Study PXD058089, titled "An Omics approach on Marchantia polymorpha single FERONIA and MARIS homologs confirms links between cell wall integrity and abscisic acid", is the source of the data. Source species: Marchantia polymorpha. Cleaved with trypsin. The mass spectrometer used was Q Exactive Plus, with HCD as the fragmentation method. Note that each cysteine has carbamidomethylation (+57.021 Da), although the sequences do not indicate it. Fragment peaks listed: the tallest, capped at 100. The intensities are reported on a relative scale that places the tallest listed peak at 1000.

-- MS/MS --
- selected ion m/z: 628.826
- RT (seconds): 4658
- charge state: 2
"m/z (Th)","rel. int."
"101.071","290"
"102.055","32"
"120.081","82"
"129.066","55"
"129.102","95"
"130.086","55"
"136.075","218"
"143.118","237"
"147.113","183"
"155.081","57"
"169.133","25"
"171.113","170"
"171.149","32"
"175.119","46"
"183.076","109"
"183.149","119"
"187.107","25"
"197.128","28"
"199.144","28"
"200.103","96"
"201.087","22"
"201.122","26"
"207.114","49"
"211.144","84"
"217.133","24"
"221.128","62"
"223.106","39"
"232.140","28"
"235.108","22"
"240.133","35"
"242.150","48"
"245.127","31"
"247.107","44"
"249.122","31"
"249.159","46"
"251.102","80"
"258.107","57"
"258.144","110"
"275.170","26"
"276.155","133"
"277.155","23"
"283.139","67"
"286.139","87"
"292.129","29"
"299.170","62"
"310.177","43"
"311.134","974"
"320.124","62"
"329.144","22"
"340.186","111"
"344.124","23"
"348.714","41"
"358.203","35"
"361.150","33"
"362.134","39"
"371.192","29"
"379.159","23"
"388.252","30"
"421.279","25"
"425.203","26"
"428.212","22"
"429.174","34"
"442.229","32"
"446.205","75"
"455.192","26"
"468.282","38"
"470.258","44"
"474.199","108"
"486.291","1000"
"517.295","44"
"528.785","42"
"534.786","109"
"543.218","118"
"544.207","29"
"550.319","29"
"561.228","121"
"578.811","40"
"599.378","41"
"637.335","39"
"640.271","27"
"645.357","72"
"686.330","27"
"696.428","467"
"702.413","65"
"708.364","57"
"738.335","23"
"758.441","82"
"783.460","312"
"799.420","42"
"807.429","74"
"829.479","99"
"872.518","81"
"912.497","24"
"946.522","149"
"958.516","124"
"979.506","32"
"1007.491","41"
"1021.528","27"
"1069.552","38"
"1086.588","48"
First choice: [-17.0265]-QAQYSPIPIEK
Reliability: strong, 90%
Other possibilities: nothing close
PTMs: cyclisation to pyroglutamate on the N-terminus
Formula: C58H89N13O18
Monoisotopic mass: 1255.6449 Da
Explained intensity: 64%
Order not shown by the fragments: Q1-A2, P8-I9
Fragment annotation: y1 147.11, y2 276.16, y4 486.29, y5 599.38, y6 696.43, y6 2+ 348.71, y7 783.46, y8 946.52, b2 183.08, b3 311.13, b4 474.20, b5 561.23, y1-H2O 129.10, y1-NH3 130.09, y2-H2O 258.14, y4-H2O 468.28, y9-H2O 2+ 528.79, b5-H2O 543.22, b5-NH3 544.21, b6-H2O 640.27, a2 155.08, a3 283.14, a4 446.21, internal PI-CO 183.15, internal AQ 200.10, internal PI 211.14, internal YS-CO 223.11, internal YS 251.10, internal QY 292.13, internal PIE 340.19, internal QYS-H2O 361.15, internal QYS 379.16, internal PIPI 421.28, internal PIPIE 550.32, immonium Q 101.07, immonium E 102.06, immonium Y 136.08